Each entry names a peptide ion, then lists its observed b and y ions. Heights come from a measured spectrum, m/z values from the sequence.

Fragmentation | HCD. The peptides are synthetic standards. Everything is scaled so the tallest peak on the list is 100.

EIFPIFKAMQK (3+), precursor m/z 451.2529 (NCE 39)
(147.11,100) <y1>
(752.41,64) <y6>
(605.34,29) <y5>
(481.78,29) <y8^2>
(477.25,28) <y4>
(865.50,21) <y7>
(406.21,19) <y3>
(275.17,17) <y2>

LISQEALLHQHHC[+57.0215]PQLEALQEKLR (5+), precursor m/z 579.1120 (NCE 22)
(227.18,100) <b2>
(817.43,17) <y20^3>
(675.35,13) <y16^3>
(523.26,9) <b13^3>
(541.29,8) <y13^3>
(774.41,8) <y19^3>
(571.31,8) <b5>
(314.21,6) <b3>
(713.04,5) <y17^3>
(442.26,4) <y11^3>
(442.27,4) <b4>
(673.40,4) <y5>
(429.26,4) <y7^2>
(642.35,4) <b6>
(742.90,4) <y12^2>
(750.74,4) <y18^3>
(811.43,3) <y13^2>
(495.60,3) <y12^3>
(704.38,3) <b12^2>
(175.12,2) <y1>
(545.34,2) <y4>

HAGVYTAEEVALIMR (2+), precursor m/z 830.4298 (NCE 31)
(1451.76,100) <y13>
(209.10,91) <b2>
(1295.67,74) <y11>
(1522.79,46) <y14>
(1132.60,45) <y10>
(365.19,35) <b4>
(1031.56,29) <y9>
(266.12,20) <b3>
(960.52,16) <y8>
(831.48,13) <y7>
(1394.73,13) <y12>
(175.12,12) <y1>
(702.43,11) <y6>
(528.26,10) <b5>
(603.36,8) <y5>
(419.24,5) <y3>
(629.30,5) <b6>
(1128.53,5) <b11>
(958.43,4) <b9>
(1241.62,4) <b12>
(306.16,4) <y2>
(1057.49,4) <b10>
(829.38,4) <b8>
(700.34,3) <b7>
(532.33,3) <y4>
(564.77,3) <b11^2>
(529.25,3) <b10^2>
(1354.70,2) <b13>

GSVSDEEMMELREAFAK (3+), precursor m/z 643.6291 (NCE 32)
(843.38,100) <y14^2>
(799.86,32) <y13^2>
(742.35,19) <y12^2>
(147.11,16) <y1>
(677.83,14) <y11^2>
(613.31,12) <y10^2>
(218.15,11) <y2>
(892.91,9) <y15^2>
(963.53,9) <y8>
(1094.57,5) <y9>
(365.22,3) <y3>
(145.06,3) <b2>
(436.26,3) <y4>
(721.40,2) <y6>
(547.79,2) <y9^2>
(331.16,2) <b4>
(244.13,2) <b3>

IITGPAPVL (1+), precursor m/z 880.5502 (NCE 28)
(328.22,100) <y3>
(553.33,71) <y6>
(654.38,53) <y7>
(496.31,33) <y5>
(749.46,19) <b8>
(385.24,5) <b4>
(227.18,5) <b2>
(399.26,5) <y4>
(482.30,3) <b5>
(650.39,3) <b7>
(231.17,2) <y2>
(767.47,2) <y8>

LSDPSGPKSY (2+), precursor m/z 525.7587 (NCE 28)
(735.37,100) <y7>
(937.43,44) <y9>
(850.39,44) <y8>
(368.19,34) <y7^2>
(201.12,20) <b2>
(316.15,18) <b3>
(425.70,17) <y8^2>
(638.31,15) <y6>
(551.28,13) <y5>
(494.26,8) <y4>
(182.08,7) <y1>
(269.11,7) <y2>
(869.44,4) <b9>
(782.40,3) <b8>
(557.26,2) <b6>
(435.22,1) <b9^2>
(413.20,1) <b4>
(500.24,1) <b5>
(319.66,1) <y6^2>
(469.22,1) <y9^2>
(397.21,1) <y3>
(654.31,1) <b7>
(391.71,1) <b8^2>